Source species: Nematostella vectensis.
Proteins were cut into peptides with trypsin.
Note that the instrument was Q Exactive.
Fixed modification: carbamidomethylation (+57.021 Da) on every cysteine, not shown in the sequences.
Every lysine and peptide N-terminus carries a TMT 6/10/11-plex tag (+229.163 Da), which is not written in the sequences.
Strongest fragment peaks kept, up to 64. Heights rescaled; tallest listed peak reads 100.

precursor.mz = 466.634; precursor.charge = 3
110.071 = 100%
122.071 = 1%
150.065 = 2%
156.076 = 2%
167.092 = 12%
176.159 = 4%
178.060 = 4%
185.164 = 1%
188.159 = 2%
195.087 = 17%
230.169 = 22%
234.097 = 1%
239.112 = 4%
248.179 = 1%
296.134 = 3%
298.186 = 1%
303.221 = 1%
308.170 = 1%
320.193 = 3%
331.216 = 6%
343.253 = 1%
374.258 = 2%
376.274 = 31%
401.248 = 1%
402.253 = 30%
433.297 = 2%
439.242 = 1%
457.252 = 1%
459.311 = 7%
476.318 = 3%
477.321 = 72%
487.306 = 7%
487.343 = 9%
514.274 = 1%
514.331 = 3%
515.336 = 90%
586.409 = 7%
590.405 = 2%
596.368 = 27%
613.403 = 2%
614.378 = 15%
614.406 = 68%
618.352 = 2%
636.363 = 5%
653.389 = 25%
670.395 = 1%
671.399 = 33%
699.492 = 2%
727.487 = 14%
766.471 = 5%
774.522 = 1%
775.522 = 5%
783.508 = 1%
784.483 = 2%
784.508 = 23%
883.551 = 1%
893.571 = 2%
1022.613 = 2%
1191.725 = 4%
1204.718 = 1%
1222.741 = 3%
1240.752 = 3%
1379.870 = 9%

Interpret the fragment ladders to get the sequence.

A precursor at m/z 466.634 with charge 3+ means a neutral mass of 1396.880 Da.

The y series is read from the C-terminus and starts from water plus a proton (19.018):
y1 376.274: +357.256 = K(+229.16)
y2 477.321: +101.047 = T
y3 614.378: +137.057 = H
y4 671.399: +57.021 = G
y5 784.483: +113.084 = L/I
y6 883.551: +99.068 = V
MH+ - last y ion: 514.34 = a gap of unknown composition

b series, N-terminal end first, starting from the mass of a proton (1.007):
b1 331.216: +330.209 = T with the terminal +229.16
b2 402.253: +71.037 = A
b3 515.336: +113.083 = L/I
b4 614.406: +99.070 = V
b5 727.487: +113.081 = L/I
b6 784.508: +57.021 = G
b8 1022.613: +238.105 = a gap that fits H + T (order open)
Remainder from the last b ion to MH+ minus water: 357.26 = K(+229.16)

The matching sequence is TALVIGHTK, which has a calculated mass of 1396.881 Da. The steps do not tell L from I, so the letters chosen there are not shown by the ladders.

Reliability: high
Annotated peaks: 376.274 [y1], 477.321 [y2], 614.378 [y3], 671.399 [y4], 784.483 [y5], 883.551 [y6], 331.216 [b1], 402.253 [b2], 515.336 [b3], 614.406 [b4], 727.487 [b5], 784.508 [b6], 1022.613 [b8], 459.311 [y2-H2O], 596.368 [y3-H2O], 653.389 [y4-H2O], 766.471 [y5-H2O], 303.221 [a1], 374.258 [a2], 487.343 [a3], 586.409 [a4], 699.492 [a5], 167.092 [internal GH-CO], 195.087 [internal GH], 239.112 [internal HT], 296.134 [internal GHT], 308.170 [internal IGH], 110.071 [H immonium], 230.169 [cleaved tag]